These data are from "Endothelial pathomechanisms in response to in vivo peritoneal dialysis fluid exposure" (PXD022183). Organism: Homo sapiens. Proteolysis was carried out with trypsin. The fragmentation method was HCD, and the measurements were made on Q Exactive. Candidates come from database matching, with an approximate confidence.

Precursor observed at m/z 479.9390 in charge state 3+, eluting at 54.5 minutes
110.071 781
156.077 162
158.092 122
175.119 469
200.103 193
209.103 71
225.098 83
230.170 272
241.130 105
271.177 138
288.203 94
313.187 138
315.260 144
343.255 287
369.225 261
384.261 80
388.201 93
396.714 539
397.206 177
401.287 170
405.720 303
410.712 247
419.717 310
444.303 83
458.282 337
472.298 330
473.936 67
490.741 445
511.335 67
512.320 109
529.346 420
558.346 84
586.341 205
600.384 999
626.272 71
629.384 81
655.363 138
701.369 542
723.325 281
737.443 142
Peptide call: [TMT6plex]-LENN[Deamidated]HAQLLR
P(correct): 98%
Formula: C59[13C]4H105N18[15N]O19
Intensity explained: 71%
Backbone bonds with an ion: 9 of 9
Protein match: Caveolae-associated protein 2 (CAVIN2, O95810)
Residues: 142-151
Order not shown by the fragments: none
Identified fragments:
immonium H	110.071
y1-NH3+	158.092
y1+	175.119
internal AQ	200.103
internal HA	209.103
tag ion	230.170
y2-NH3+	271.177
y2+	288.203
internal AQL	313.187
a1+	315.260
b1+	343.255
y6++	369.225
y3-NH3+	384.261
y3+	401.287
b5-H2O++	410.712
b5++	419.717
a2+	444.303
b2+	472.298
prec-H2O+++	473.936
y4-H2O+	511.335
y4-NH3+	512.320
y4+	529.346
a3+	558.346
b3+	586.341
y5+	600.384
b4+	701.369
y6+	737.443